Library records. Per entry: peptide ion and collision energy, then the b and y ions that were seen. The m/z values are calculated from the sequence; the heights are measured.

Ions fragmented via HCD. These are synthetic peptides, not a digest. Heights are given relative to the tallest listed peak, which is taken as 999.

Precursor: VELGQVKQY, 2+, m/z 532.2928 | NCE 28
<peaks>
> 182.081 160 <y1>
> 229.118 999 <b2>
> 310.140 90 <y2>
> 333.184 10 <y5^2+>
> 342.202 80 <b3>
> 399.224 30 <b4>
> 418.237 100 <y7^2+>
> 438.235 240 <y3>
> 441.756 20 <b8^2+>
> 482.759 10 <y8^2+>
> 527.282 70 <b5>
> 537.303 130 <y4>
> 626.351 70 <b6>
> 665.362 60 <y5>
> 722.383 440 <y6>
> 754.446 40 <b7>
> 835.467 679 <y7>
> 882.504 110 <b8>
> 964.510 140 <y8>
</peaks>

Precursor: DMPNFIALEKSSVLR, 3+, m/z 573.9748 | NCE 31
<peaks>
> 175.119 60 <y1>
> 247.075 110 <b2>
> 288.203 20 <y2>
> 345.219 50 <y6^2+>
> 387.271 20 <y3>
> 409.740 20 <y7^2+>
> 466.282 40 <y8^2+>
> 474.303 60 <y4>
> 501.801 170 <y9^2+>
> 558.343 120 <y10^2+>
> 561.336 220 <y5>
> 631.877 280 <y11^2+>
> 688.898 360 <y12^2+>
> 737.425 999 <y13^2+>
> 818.473 130 <y7>
> 931.557 110 <y8>
> 1002.594 200 <y9>
> 1115.678 60 <y10>
> 1262.747 40 <y11>
</peaks>

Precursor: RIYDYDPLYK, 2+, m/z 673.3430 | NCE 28
<peaks>
> 147.113 100 <y1>
> 310.176 290 <y2>
> 413.690 20 <b6^2+>
> 423.260 30 <y3>
> 462.217 100 <b7^2+>
> 520.313 649 <y4>
> 548.283 140 <b4>
> 711.346 20 <b5>
> 798.403 50 <y6>
> 826.373 999 <b6>
> 923.426 40 <b7>
> 1036.510 320 <b8>
> 1199.573 110 <b9>
</peaks>

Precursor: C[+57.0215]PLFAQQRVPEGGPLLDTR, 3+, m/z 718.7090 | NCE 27
<peaks>
> 258.091 80 <b2>
> 276.167 480 <y2>
> 357.711 40 <y6^2+>
> 371.175 420 <b3>
> 501.253 90 <b8^2+>
> 518.243 130 <b4>
> 527.780 130 <y10^2+>
> 550.787 230 <b9^2+>
> 589.280 50 <b5>
> 655.365 90 <y12^2+>
> 663.835 40 <b11^2+>
> 714.414 30 <y6>
> 717.339 20 <b6>
> 720.856 40 <b13^2+>
> 771.436 10 <y7>
> 783.423 300 <y14^2+>
> 818.942 999 <y15^2+>
> 825.925 20 <b15^2+>
> 828.457 80 <y8>
> 892.476 899 <y16^2+>
> 939.980 190 <b17^2+>
> 949.018 460 <y17^2+>
> 957.500 30 <y9>
> 997.545 90 <y18^2+>
> 1001.499 10 <b8>
> 1054.553 280 <y10>
> 1100.567 80 <b9>
</peaks>

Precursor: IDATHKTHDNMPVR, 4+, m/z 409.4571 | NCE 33
<peaks>
> 175.119 819 <y1>
> 186.124 90 <y3^2+>
> 229.118 60 <b2>
> 274.187 80 <y2>
> 366.522 40 <y9^3+>
> 371.240 999 <y3>
> 412.208 200 <y10^3+>
> 434.708 160 <y7^2+>
> 445.891 190 <y11^3+>
> 469.570 120 <y12^3+>
> 485.232 100 <y8^2+>
> 502.281 190 <y4>
> 507.912 280 <y13^3+>
> 538.262 170 <b5>
> 549.280 260 <y9^2+>
> 616.324 470 <y5>
> 617.809 250 <y10^2+>
> 668.333 110 <y11^2+>
> 731.350 400 <y6>
> 868.409 90 <y7>
> 969.457 230 <y8>
> 1097.552 90 <y9>
</peaks>

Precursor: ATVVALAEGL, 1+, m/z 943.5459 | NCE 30
<peaks>
> 132.102 45 <y1>
> 173.092 114 <b2>
> 272.160 329 <b3>
> 318.166 79 <y3>
> 371.229 840 <b4>
> 389.203 91 <y4>
> 442.266 999 <b5>
> 502.287 182 <y5>
> 555.350 556 <b6>
> 573.324 79 <y6>
> 626.387 227 <b7>
> 812.451 193 <b9>
</peaks>

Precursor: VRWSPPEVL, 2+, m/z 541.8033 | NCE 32
<peaks>
> 132.102 100 <y1>
> 231.170 120 <y2>
> 256.177 20 <b2>
> 265.148 10 <b4^2+>
> 313.674 110 <b5^2+>
> 362.200 80 <b6^2+>
> 426.722 60 <b7^2+>
> 457.266 10 <y4>
> 476.256 60 <b8^2+>
> 529.288 200 <b4>
> 554.318 60 <y5>
> 626.341 30 <b5>
> 852.436 999 <b7>
> 951.505 140 <b8>
</peaks>

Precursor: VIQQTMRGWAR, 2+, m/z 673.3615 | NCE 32
<peaks>
> 175.119 999 <y1>
> 213.160 330 <b2>
> 246.156 160 <y2>
> 341.218 230 <b3>
> 388.703 50 <y6^2+>
> 432.235 80 <y3>
> 439.227 60 <y7^2+>
> 469.277 40 <b4>
> 489.257 390 <y4>
> 503.256 60 <y8^2+>
> 567.285 320 <y9^2+>
> 570.325 50 <b5>
> 586.306 50 <b10^2+>
> 623.827 220 <y10^2+>
> 857.466 160 <b7>
> 877.446 50 <y7>
> 914.488 50 <b8>
> 1005.505 60 <y8>
> 1100.567 160 <b9>
> 1133.563 60 <y9>
> 1171.604 430 <b10>
</peaks>

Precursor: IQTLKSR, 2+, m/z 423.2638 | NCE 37
<peaks>
> 175.119 639 <y1>
> 242.150 180 <b2>
> 262.151 220 <y2>
> 390.246 310 <y3>
> 503.330 260 <y4>
> 604.378 999 <y5>
> 732.436 400 <y6>
</peaks>